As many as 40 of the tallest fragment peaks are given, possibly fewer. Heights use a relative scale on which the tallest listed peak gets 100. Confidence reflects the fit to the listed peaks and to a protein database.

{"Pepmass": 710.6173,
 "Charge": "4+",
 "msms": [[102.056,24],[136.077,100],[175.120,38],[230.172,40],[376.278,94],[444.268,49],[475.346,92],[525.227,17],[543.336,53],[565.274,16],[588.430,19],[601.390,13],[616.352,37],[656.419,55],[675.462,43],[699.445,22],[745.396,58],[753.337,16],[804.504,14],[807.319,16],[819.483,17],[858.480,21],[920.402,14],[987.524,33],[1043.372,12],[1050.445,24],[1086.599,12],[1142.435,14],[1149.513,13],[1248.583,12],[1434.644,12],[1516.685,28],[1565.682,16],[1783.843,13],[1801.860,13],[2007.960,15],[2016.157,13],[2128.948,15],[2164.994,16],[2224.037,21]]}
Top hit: [TMT6plex]-VDVIYTNTDNNVVSAYESLVK[TMT6plex] and a calcium ion in place of two protons (+37.947 Da), position not fixed by the fragments
Reliability: 90%
Protein: ABC transporter substrate-binding protein (H16_A1399, Q0KBT6)
Location: 216-236
Precursor neutral mass: 2838.440 Da
Annotation: 136.077 [imm. Y] | 376.278 [y1+] | 475.346 [y2+] | 656.419 [b4+] | 543.336 [b3+] | 444.268 [b2+] | 675.462 [y4+] | 230.172 [tag ion] | 1516.685 [b11+] | 102.056 [imm. E] | 588.430 [y3+] | 819.483 [b5+] | 2164.994 [b17+] | 804.504 [y5+] | 1801.860 [b14+] | 1783.843 [b14-H2O+]

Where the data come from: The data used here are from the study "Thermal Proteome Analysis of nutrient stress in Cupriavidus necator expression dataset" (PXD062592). Sampled organism(s): Cupriavidus necator H16. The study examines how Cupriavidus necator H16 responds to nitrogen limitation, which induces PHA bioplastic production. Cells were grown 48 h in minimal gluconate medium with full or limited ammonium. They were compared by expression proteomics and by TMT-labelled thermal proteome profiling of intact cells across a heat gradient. Recorded for this sample: strain: H16; material: cells. Cleaved with trypsin. Run on Q Exactive. The software merged each recognised isotope cluster into one peak at charge 1.